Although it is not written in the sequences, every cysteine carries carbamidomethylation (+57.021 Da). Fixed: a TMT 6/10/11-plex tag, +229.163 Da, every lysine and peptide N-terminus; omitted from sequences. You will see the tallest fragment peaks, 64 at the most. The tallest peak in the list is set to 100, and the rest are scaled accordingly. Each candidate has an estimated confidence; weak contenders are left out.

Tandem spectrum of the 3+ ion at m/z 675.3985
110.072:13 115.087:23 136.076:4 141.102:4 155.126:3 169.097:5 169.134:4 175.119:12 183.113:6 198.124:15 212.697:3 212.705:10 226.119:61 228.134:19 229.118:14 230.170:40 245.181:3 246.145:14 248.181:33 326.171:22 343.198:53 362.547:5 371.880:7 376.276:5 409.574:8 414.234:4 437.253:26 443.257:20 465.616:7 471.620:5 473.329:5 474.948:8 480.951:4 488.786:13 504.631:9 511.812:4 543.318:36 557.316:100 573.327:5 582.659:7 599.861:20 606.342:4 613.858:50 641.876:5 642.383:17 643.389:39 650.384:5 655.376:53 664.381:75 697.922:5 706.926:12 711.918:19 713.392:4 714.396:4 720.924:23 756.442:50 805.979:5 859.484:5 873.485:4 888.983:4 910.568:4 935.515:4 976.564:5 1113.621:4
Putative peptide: KQTCHITIAVAPQV (0.99)
PTMs: only the fixed ones
Precursor mass error: +4.1 ppm
Backbone bonds with an ion: 9 of 13
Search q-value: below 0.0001
Protein: Large ribosomal subunit protein uL22 (rplV, Q31L12)
Location: 104-117
Protein's organism: Synechococcus elongatus
Stretches of unproven order: K1-C4, Q13-V14
Fragment matches: 557.316 = b5²⁺, 664.381 = b7²⁺, 226.119 = PQ internal, 655.376 = b7-H2O²⁺, 343.198 = y3, 613.858 = b6²⁺, 756.442 = b9²⁺, 230.170 = cleaved tag, 720.924 = b8²⁺, 326.171 = y3-NH3, 711.918 = b8-H2O²⁺, 228.134 = y2-H2O, 198.124 = PQ-CO internal, 229.118 = y2-NH3, 246.145 = y2, 488.786 = b4²⁺, 110.072 = imm. H, 169.097 = AP internal, 976.564 = b4, 805.979 = b10²⁺, 1113.621 = b5, 141.102 = AP-CO internal, 414.234 = y4

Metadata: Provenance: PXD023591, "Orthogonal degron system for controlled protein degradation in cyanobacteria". Material from Synechococcus elongatus PCC 7942 = FACHB-805 was analysed. Sample conditions: strain: PCC 7942; method: TMT labelling, nanoLC-MS/MS Q Exactive HF-X, HCD DDA; mixed conditions: uninduced, 2 h induced, 4 h induced degron system (3 replicates each). Enzymatic digestion was performed using trypsin.